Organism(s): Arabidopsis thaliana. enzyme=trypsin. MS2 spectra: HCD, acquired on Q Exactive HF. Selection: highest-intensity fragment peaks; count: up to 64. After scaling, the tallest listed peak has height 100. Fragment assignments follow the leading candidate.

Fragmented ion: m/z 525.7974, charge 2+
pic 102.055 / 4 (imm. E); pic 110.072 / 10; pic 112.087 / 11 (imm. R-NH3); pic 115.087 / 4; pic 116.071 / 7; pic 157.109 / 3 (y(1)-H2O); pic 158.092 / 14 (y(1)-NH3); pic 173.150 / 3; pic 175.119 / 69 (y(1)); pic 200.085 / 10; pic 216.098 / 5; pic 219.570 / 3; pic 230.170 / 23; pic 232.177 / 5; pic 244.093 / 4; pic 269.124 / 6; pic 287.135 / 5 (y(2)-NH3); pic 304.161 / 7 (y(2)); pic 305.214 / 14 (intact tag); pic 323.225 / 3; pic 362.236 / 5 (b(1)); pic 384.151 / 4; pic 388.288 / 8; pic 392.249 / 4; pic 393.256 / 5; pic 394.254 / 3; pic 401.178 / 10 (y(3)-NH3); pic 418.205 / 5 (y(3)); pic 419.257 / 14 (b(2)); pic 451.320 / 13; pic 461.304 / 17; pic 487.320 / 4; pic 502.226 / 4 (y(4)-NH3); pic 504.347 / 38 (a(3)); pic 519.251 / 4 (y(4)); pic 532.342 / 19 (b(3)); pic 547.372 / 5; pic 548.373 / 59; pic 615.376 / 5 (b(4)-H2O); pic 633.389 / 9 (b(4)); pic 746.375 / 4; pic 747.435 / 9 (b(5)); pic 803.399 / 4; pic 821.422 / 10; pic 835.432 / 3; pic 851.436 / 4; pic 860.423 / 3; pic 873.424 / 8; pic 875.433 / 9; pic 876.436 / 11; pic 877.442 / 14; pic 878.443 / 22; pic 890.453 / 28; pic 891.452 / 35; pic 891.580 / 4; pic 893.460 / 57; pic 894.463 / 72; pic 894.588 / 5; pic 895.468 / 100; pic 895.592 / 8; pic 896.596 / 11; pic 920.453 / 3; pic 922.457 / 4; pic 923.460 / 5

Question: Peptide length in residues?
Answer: A total of 7 residues.

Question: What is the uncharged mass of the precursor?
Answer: 1049.580 Da, from (m/z − 1.00728) × 2.

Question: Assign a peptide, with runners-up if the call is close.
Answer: [TMTpro]-GGLTNER
How sure: high
Could also be: nothing close

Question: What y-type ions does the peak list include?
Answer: y1, y2, y3 and y4.